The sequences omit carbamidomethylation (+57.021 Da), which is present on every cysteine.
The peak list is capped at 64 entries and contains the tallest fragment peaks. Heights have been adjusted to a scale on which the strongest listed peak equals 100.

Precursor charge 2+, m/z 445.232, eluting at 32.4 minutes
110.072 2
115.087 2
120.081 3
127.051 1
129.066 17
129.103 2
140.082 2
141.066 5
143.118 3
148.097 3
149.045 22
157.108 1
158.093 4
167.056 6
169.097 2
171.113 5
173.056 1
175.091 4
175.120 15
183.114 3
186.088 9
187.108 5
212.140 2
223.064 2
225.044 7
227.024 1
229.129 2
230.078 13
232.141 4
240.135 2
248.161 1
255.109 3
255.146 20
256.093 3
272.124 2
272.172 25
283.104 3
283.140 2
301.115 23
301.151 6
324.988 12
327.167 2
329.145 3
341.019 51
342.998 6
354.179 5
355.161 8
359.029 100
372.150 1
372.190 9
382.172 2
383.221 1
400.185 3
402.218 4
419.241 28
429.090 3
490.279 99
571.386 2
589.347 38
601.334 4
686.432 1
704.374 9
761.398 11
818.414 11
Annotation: 175.12: y1 +R; 272.17: y2 +P; 419.24: y3 +F; 490.28: y4 +A; 589.35: y5 +V; 704.37: y6 +D; 761.40: y7 +G; 818.41: y8 +G; 129.07: b2 +AG; 186.09: b3 +G; 301.12: b4 +D; 400.19: b5 +V; 157.11: y1-H2O; 255.15: y2-NH3; 402.22: y3-NH3; 283.10: b4-H2O; 382.17: b5-H2O; 158.09: a3; 372.19: a5; 143.12: internal VA-CO; 171.11: internal VA; 173.06: internal GD; 230.08: internal GGD; 272.12: internal GDV; 329.15: internal GGDV; 120.08: immonium F
Sequence: AGGDVAFPR
Probability correct: 99%
Other possibilities: none
Elemental formula: C39H60N12O12 | Cleavages seen: 8 of 8 | From protein: Phosphoethanolamine/phosphocholine phosphatase (PHOSPHO1, Q8TCT1) | Location: 215-223 | Organism: Homo sapiens | Neutral mass: 888.449 Da

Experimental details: The sample material stems from Homo sapiens. Fragmentation technique: HCD.